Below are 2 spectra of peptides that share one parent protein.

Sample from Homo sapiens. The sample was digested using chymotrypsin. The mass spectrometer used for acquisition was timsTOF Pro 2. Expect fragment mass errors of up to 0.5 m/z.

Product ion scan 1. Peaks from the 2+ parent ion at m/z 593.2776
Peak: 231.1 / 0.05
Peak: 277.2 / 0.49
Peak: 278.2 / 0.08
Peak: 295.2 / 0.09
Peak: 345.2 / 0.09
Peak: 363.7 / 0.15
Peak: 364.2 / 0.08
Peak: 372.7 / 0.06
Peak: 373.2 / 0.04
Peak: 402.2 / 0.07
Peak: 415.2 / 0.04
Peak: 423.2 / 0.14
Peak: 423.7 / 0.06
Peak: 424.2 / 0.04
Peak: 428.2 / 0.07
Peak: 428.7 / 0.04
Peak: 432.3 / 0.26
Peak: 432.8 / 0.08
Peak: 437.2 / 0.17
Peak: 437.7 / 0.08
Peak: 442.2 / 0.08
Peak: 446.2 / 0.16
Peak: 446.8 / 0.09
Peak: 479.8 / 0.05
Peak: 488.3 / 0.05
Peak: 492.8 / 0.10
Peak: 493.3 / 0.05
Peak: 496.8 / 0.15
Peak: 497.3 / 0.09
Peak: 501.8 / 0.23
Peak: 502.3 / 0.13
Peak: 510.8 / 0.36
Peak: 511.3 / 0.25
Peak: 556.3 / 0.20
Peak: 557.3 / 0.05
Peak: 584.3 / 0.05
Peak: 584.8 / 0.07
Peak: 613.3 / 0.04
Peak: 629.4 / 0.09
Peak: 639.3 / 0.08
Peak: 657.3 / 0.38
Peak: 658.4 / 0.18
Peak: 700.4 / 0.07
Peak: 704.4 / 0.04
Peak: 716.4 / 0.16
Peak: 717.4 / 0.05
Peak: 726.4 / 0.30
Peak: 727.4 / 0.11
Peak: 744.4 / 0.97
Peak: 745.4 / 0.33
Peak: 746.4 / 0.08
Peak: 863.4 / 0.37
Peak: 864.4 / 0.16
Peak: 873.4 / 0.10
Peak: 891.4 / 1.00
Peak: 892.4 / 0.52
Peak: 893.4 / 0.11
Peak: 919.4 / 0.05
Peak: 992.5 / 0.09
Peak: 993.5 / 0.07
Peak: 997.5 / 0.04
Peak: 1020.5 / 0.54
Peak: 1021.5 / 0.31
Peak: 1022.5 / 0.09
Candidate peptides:
#1 TSRGPGTSFEF	99%
Fragment ions: 277.2 (y(2)-H2O+), 295.2 (y(2)+), 345.2 (b(3)+), 402.2 (b(4)+), 442.2 (y(3)+), 446.2 (b(9)++), 510.8 (b(10)++), 511.3 (y(4)-H2O+), 556.3 (b(6)+), 557.3 (b(6)+ M+1), 584.3 (precursor-H2O++), 629.4 (a(7)+), 639.3 (b(7)-H2O+), 657.3 (b(7)+), 658.4 (b(7)+ M+1), 716.4 (a(8)+), 726.4 (b(8)-H2O+), 744.4 (b(8)+), 745.4 (b(8)+ M+1), 873.4 (b(9)-H2O+), 891.4 (b(9)+), 892.4 (b(9)+ M+1), 992.5 (a(10)+), 997.5 (y(9)+), 1020.5 (b(10)+), 1021.5 (b(10)+ M+1)

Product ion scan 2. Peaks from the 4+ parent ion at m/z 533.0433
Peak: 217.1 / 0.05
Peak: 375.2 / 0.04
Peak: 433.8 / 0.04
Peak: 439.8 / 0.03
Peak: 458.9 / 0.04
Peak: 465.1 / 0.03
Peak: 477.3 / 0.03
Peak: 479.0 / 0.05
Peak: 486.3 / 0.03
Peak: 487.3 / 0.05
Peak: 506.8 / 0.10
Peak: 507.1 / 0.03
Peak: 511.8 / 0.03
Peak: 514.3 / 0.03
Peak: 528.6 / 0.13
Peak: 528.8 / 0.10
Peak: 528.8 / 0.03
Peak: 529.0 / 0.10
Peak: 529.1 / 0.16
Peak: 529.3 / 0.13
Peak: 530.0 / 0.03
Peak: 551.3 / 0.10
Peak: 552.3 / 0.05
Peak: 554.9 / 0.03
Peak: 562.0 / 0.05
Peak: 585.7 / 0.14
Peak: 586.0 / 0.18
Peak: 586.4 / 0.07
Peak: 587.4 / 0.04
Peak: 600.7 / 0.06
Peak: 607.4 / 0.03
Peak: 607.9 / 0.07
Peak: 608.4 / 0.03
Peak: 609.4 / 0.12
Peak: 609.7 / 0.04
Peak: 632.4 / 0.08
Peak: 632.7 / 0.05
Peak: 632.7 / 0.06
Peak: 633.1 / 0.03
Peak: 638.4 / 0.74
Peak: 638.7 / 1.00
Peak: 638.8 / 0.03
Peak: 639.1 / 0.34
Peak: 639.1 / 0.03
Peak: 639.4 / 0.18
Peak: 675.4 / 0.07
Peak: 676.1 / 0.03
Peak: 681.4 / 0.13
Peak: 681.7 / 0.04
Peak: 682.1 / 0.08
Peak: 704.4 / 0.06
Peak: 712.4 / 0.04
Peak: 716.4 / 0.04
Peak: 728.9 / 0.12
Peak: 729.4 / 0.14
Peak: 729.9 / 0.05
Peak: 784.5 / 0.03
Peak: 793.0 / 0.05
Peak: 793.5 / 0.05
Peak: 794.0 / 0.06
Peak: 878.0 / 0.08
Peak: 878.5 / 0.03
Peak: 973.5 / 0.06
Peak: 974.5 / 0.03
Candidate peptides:
#1 SESAAVKEILKEQENRKGL	99%
Fragment ions: 217.1 (b(2)+), 375.2 (b(4)+), 528.6 (precursor-H2O++++), 551.3 (y(9)++), 586.0 (y(15)+++), 607.9 (y(10)++), 609.4 (y(16)+++), 638.7 (y(17)+++), 681.4 (y(18)+++), 716.4 (y(6)+), 728.9 (y(12)++), 793.0 (y(13)++), 878.0 (y(15)++), 973.5 (y(8)+), 974.5 (y(8)+ M+1)

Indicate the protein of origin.
Parkinson disease protein 7 (PARK7, Q99497).

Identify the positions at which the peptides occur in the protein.
SESAAVKEILKEQENRKGL (83-101), TSRGPGTSFEF (154-164).

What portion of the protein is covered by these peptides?
16% of the sequence (30 out of 189 residues).